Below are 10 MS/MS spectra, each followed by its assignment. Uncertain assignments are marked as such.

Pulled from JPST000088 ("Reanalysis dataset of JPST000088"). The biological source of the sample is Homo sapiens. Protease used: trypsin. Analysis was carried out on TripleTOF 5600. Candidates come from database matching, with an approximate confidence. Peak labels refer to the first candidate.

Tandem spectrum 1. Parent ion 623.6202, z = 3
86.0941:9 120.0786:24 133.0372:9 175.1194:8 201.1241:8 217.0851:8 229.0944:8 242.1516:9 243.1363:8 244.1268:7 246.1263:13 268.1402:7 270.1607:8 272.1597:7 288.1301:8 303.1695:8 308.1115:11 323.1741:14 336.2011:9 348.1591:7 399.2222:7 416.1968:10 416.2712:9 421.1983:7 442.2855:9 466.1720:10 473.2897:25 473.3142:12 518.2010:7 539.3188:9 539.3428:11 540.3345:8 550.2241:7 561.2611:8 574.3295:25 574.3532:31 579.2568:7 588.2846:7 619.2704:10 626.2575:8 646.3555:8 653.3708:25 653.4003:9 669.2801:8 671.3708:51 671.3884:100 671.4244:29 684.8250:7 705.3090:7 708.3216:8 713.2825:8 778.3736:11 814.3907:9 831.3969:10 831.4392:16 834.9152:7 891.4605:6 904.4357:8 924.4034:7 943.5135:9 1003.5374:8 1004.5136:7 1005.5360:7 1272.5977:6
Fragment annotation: imm(L/I) = 86.09 | imm(F) = 120.08 | y1 = 175.12 | internal-TGL = 272.16 | b3-H2O = 288.13 | y6++ = 336.20 | b4 = 466.17 | y4 = 473.29 | y5 = 574.33 | b5 = 579.26 | y6-H2O = 653.37 | y6 = 671.39 | y7-NH3 = 814.39
Proposed sequence: ASFC(cam)LEDTNC(cam)PTGLQR (confidence 0.90)

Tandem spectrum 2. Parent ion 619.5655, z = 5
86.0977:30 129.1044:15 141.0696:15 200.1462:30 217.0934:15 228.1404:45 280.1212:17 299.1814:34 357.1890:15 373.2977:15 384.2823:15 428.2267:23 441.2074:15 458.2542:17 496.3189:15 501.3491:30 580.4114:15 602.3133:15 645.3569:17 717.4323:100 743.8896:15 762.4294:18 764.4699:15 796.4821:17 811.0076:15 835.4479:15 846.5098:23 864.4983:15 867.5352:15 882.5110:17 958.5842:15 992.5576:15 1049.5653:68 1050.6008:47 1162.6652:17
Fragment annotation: imm(L/I) = 86.10 | y1-H2O = 129.10 | b2 = 228.14 | internal-PTALI = 496.32 | y4 = 501.35 | y6 = 717.43 | y7 = 864.50 | y9 = 992.56 | y11 = 1162.67
Proposed sequence: NLEAIVQEIKPTALIGVAAIGGAFSEQILK (confidence 0.60)

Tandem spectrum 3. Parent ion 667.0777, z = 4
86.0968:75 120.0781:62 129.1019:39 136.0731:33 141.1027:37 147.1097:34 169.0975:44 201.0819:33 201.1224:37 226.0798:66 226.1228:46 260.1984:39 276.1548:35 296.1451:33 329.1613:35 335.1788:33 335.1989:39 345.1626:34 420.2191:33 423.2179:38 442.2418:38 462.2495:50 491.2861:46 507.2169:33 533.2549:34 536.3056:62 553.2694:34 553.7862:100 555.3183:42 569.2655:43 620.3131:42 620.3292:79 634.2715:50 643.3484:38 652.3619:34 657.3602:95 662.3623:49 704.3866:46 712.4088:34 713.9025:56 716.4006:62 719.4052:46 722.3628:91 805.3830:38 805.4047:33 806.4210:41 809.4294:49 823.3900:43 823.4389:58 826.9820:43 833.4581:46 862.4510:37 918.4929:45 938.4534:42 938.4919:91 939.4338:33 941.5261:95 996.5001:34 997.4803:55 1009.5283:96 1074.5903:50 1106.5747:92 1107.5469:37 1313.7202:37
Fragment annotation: imm(L/I) = 86.10 | imm(F) = 120.08 | y1-H2O = 129.10 | imm(Y) = 136.07 | y3 = 335.20 | b3 = 423.22 | y5 = 491.29 | b4 = 536.31 | y6 = 620.33 | y7 = 719.41 | b6 = 722.36 | b7-H2O = 805.40 | y8 = 833.46 | b8-H2O = 918.49 | y9 = 996.50 | y10-H2O = 1107.55
Proposed sequence: HVWLGETINAGSQFEYNVEGVTSK (confidence 0.90)

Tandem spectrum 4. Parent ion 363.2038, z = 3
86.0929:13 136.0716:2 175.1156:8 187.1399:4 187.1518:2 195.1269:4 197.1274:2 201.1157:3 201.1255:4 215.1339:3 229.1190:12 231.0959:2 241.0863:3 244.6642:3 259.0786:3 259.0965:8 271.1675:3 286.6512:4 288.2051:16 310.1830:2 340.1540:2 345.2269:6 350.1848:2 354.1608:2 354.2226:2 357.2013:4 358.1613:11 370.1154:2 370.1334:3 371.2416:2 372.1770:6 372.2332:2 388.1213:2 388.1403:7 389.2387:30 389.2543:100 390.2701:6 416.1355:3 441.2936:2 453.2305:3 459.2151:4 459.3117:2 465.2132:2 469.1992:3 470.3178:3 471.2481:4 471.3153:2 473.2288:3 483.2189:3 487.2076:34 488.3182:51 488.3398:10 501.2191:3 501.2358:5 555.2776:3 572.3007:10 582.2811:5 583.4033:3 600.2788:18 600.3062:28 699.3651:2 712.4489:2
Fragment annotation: y1 = 175.12 | y3++ = 195.13 | a2 = 201.13 | b2 = 229.12 | y4++ = 244.66 | y2 = 288.21 | b3-H2O = 340.15 | parent-H2O+++ = 357.20 | b3 = 358.16 | y3-H2O = 371.24 | internal-EEI = 372.18 | y3 = 389.25 | b4-H2O = 469.20 | y4-H2O = 470.32 | internal-EEIV = 471.25 | b4 = 487.21 | y4 = 488.32 | internal-EEEI = 501.22 | b5-H2O = 582.28 | y5-H2O = 583.40 | b5 = 600.28 | b6 = 699.37 | y6-H2O = 712.45
Proposed sequence: VEEEIVTLR (confidence 0.90)

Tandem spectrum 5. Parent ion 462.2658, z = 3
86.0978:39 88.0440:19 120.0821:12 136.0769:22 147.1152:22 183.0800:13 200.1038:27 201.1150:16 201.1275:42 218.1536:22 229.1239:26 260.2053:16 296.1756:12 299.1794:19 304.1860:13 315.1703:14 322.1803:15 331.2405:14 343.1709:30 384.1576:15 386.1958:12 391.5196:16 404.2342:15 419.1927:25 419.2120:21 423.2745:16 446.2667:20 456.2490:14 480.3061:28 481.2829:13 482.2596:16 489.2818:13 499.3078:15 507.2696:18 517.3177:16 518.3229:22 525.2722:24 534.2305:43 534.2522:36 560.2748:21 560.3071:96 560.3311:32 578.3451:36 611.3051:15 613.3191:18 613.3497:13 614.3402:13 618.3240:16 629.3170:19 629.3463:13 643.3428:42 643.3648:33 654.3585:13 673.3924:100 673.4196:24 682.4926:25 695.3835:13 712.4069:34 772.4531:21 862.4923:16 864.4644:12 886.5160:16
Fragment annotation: imm(L/I) = 86.10 | y1 = 147.12 | b2-NH3 = 183.08 | b2 = 200.10 | y2-NH3 = 201.13 | y2 = 218.15 | b3 = 299.18 | internal-QVS = 315.17 | y3 = 331.24 | b4 = 386.20 | y4 = 446.27 | internal-LNDL = 456.25 | b5-H2O = 481.28 | b5-NH3 = 482.26 | y5 = 560.31 | b6 = 613.32 | y6 = 673.39 | b7-NH3 = 695.38 | b7 = 712.41 | y7 = 772.45 | y8 = 886.52
Proposed sequence: AQVSLNVLNDLAK (confidence 0.90)

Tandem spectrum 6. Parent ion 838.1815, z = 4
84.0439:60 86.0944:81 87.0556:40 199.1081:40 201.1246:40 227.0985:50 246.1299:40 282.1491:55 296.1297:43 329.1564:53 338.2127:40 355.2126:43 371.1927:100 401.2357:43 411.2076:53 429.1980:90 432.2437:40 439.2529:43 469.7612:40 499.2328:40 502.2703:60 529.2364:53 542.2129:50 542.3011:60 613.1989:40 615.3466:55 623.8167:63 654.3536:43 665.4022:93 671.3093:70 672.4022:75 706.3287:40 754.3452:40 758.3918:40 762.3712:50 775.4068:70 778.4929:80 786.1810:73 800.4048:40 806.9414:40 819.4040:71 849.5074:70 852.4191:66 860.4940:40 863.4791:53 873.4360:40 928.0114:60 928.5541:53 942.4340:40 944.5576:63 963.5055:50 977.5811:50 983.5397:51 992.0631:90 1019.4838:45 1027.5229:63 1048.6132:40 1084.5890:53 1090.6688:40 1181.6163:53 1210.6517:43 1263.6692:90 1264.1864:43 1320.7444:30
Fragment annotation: imm(E-H2O) = 84.04 | imm(L/I) = 86.09 | imm(N) = 87.06 | y5 = 665.40 | y6 = 778.49 | b7 = 819.40 | y7 = 849.51 | y8 = 977.58 | y9 = 1090.67
Proposed sequence: QEEAFTLAQEVAALEPTDDNSLQALTILYR (confidence 0.60)

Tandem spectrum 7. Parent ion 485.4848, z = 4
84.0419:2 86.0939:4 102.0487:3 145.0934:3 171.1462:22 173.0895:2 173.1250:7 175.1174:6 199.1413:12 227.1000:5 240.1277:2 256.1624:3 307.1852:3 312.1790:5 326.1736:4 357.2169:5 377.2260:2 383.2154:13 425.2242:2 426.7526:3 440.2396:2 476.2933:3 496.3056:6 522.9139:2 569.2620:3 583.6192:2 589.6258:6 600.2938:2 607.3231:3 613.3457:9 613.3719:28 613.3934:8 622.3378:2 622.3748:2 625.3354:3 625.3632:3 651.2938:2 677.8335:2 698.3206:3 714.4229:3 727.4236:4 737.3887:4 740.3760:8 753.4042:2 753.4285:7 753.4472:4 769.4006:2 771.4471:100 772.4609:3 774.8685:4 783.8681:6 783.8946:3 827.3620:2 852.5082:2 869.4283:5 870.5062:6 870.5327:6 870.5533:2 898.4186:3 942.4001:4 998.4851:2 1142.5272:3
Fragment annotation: imm(L/I) = 86.09 | b2 = 173.09 | y1 = 175.12 | y2 = 312.18 | y3 = 383.22 | y4 = 496.31 | y13+++ = 522.91 | y15+++ = 589.63 | b11++ = 600.29 | y5-H2O = 607.32 | y5 = 625.34 | y6 = 740.38 | y13-H2O++ = 774.87 | y13++ = 783.87 | y7 = 869.43
Proposed sequence: ATSLGRPEEEEDELAHR (confidence 0.99)

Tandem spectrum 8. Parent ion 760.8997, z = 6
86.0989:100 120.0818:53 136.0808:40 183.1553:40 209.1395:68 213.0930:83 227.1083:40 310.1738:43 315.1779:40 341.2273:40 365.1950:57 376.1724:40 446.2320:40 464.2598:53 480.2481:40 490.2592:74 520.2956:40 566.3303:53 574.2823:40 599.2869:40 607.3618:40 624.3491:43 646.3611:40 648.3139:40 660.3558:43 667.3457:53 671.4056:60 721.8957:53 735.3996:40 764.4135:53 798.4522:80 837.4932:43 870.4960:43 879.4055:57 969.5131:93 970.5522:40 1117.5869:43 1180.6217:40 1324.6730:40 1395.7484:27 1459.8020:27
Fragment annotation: imm(L/I) = 86.10 | imm(F) = 120.08 | y2 = 310.17 | b3 = 365.20 | b4 = 464.26 | y5-NH3 = 667.35 | b8 = 879.41 | y8 = 969.51
Proposed sequence: LNHVGDWGTQFGMLIAHLQDKFPDYLTVSPPIGDLQVFYK (confidence 0.60)

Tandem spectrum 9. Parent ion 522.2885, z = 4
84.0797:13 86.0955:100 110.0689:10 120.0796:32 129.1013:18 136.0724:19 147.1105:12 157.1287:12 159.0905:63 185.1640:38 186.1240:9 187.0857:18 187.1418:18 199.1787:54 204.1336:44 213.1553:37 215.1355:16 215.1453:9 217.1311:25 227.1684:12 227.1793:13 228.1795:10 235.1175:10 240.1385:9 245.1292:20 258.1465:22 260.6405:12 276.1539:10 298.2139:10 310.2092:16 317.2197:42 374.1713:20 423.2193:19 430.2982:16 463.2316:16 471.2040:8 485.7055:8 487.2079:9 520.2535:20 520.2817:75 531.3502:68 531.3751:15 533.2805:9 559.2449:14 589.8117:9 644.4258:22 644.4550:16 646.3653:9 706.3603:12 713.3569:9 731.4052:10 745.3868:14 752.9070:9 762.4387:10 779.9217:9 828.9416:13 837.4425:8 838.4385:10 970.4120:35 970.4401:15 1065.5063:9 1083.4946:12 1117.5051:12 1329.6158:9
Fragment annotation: imm(K-NH3) = 84.08 | imm(L/I) = 86.10 | imm(F) = 120.08 | y1-H2O = 129.10 | y1 = 147.11 | a2 = 185.16 | y2-H2O = 186.12 | y2 = 204.13 | y3 = 317.22 | y4 = 430.30 | y14+++ = 520.28 | y5 = 531.35 | y6 = 644.43 | b13-NH3++ = 713.36 | y14++ = 779.92 | b15++ = 828.94 | b12 = 1329.62
Proposed sequence: VIFPAAEDKDQDLITIIGK (confidence 0.90)

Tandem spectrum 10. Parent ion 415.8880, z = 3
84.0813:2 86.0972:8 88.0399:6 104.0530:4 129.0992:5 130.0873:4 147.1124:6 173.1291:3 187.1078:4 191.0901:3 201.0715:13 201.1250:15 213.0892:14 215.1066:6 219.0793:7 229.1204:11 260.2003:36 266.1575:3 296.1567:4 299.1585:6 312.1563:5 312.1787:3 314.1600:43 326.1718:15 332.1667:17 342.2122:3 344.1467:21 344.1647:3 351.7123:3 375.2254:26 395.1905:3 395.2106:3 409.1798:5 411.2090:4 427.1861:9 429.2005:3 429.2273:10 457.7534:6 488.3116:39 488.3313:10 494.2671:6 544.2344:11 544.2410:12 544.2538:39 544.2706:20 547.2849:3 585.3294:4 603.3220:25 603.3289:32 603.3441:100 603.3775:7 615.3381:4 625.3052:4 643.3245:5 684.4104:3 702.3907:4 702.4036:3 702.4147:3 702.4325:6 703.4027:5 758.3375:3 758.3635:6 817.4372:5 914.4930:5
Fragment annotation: imm(K-NH3) = 84.08 | imm(L/I) = 86.10 | imm(D) = 88.04 | imm(M) = 104.05 | y1-NH3 = 130.09 | y1 = 147.11 | b2-H2O = 201.07 | b2 = 219.08 | y2 = 260.20 | internal-PDV = 312.16 | b3-H2O = 314.16 | internal-LPD = 326.17 | b3 = 332.17 | internal-DLD = 344.15 | y6++ = 351.71 | y3 = 375.23 | b4-H2O = 411.21 | internal-PDVD = 427.19 | b4 = 429.23 | y8++ = 457.75 | y4 = 488.31 | b5 = 544.24 | y5-H2O = 585.33 | y5 = 603.33 | b6-H2O = 625.31 | b6 = 643.32 | y6-H2O = 684.41 | y6 = 702.40 | b7 = 758.34 | y7 = 817.44 | y8 = 914.49
Proposed sequence: MSLPDVDLDLK (confidence 0.99)